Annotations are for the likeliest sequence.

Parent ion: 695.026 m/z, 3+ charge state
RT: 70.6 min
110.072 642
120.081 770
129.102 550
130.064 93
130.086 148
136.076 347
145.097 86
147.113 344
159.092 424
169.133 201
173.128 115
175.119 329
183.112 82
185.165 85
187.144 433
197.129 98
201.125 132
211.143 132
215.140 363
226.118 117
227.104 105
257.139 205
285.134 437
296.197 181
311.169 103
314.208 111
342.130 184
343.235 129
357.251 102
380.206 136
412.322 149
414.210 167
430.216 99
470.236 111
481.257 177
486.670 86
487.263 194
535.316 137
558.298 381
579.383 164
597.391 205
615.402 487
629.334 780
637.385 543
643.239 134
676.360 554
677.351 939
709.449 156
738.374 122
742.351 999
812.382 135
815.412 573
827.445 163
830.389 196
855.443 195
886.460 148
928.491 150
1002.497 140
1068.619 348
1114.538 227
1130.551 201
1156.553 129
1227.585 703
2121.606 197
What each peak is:
175.119 y1
487.263 y4
558.298 y5
629.334 y6
815.412 y7
928.491 y8
414.210 b3
830.389 b7
470.236 y4-NH3
812.382 b7-H2O
110.072 Imm-H
136.076 Imm-Y
159.092 Imm-W
Best candidate: YIHVTTDPVELWAAPQSR (confidence 90%)
Modifications: none; Calculated monoisotopic mass: 2082.0534 Da; Bond coverage: 8 of 17; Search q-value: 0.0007; Protein match: NPC intracellular cholesterol transporter 1 isoform X1 (LOC552375, A0A7M7MRQ0); Position in protein: 429-446; Protein's organism: Apis mellifera; Precursor neutral mass: 2082.056 Da

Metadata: Source species: Apis mellifera. Proteins were digested with trypsin. Analysis was carried out on Q Exactive.